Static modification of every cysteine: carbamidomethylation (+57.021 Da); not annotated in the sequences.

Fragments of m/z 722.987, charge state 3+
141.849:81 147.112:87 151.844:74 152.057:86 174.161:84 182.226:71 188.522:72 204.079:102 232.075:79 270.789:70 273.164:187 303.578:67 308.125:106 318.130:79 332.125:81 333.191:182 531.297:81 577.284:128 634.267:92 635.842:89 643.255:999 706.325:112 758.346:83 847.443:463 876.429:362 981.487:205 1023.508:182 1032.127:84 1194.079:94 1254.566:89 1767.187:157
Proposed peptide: SGYFQCAVCAFGIESEVDK, highly likely
Theoretical neutral mass: 2165.9398 Da; Backbone bonds with an ion: 7 of 18; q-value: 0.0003; Residues whose order the peaks leave open: S1-Y3, F4-V8, C9-A10, G12-I13, S15-D18
What each peak is: y8 at 876.429, y9 at 1023.508, y5 at 577.284, y6 at 706.325, b3 at 308.125, y11 at 1254.566, y1 at 147.112

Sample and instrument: The sample originates from Caenorhabditis elegans. Experimental condition: material: whole worm lysate, RNA bait pulldown; time: gravid adult; medium: NGM plates with E. coli HB101. Digestion protease: trypsin. These spectra were measured on Q Exactive. Processing: isotope clusters collapsed and converted to charge 1; other peaks left as measured.